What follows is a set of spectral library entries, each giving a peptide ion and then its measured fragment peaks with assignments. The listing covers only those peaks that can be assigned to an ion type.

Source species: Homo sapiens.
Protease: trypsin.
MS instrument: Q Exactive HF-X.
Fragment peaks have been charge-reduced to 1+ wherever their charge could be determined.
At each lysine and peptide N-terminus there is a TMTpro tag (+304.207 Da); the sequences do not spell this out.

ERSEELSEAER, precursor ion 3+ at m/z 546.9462
<peaks>
112.087 : 13 (Imm-R-NH3)
158.093 : 15 (y1-NH3)
175.119 : 82 (y1)
201.087 : 8 (int EA)
217.082 : 8 (int SE)
287.135 : 6 (y2-NH3)
295.682 : 6 (b2(2+))
358.172 : 8 (y3-NH3)
375.199 : 28 (y3)
434.258 : 8 (b1)
504.241 : 7 (y4)
591.274 : 34 (y5)
660.364 : 7 (b3-NH3)
704.358 : 20 (y6)
833.399 : 18 (y7)
918.452 : 7 (b5-NH3)
935.478 : 10 (b5)
962.443 : 11 (y8)
1048.559 : 7 (b6)
1049.476 : 25 (y9)
1135.593 : 9 (b7)
1188.550 : 8 (y10-NH3)
1205.575 : 13 (y10)
1236.640 : 11 (a8)
1264.634 : 33 (b8)
1335.672 : 13 (b9)
1638.827 : 100 (precursor)
</peaks>
Posterior probability: 99%